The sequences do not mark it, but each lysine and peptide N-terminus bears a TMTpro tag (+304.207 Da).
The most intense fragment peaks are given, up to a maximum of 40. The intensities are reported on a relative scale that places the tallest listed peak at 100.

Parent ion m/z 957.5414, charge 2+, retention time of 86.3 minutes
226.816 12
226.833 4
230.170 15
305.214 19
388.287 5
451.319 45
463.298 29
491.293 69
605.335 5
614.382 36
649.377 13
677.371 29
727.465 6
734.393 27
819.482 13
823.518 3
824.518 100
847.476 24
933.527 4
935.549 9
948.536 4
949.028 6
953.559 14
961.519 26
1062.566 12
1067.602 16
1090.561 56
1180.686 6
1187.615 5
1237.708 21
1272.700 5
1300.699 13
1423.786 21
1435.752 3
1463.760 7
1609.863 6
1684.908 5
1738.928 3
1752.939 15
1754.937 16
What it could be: {"WWGLNEPLYK": "99%"}
PTMs: only the fixed ones; Mass error: -0.7 ppm; Explained intensity: 87%; Cleavages seen: 9 of 9; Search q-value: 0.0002; Protein match: ABC-type Dipeptide transport protein, periplasmic (dppA, Q6MQU9); Protein positions: 213-222; Organism: Bdellovibrio bacteriovorus
Fragment matches: 451.319 y1 | 614.382 y2 | 727.465 y3 | 824.518 y4 | 953.559 y5 | 1067.602 y6 | 1180.686 y7 | 1237.708 y8 | 1423.786 y9 | 491.293 b1 | 677.371 b2 | 734.393 b3 | 847.476 b4 | 961.519 b5 | 1090.561 b6 | 1187.615 b7 | 1300.699 b8 | 1463.760 b9 | 935.549 y5-H2O | 463.298 a1 | 649.377 a2 | 819.482 a4 | 933.527 a5 | 1062.566 a6 | 1272.700 a8 | 948.536 precursor-H2O^2 | 949.028 precursor-NH3^2 | 305.214 whole tag

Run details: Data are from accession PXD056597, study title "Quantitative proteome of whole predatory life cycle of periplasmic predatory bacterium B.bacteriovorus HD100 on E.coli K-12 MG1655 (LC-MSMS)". This one is from Bdellovibrio bacteriovorus HD100. Sample conditions: strain: HD100 and K-12 MG1655; material: cell pellet; genotype: wild type; medium: Ca/HEPES buffer. The peptides result from digestion with trypsin. The instrument was Orbitrap Fusion Lumos.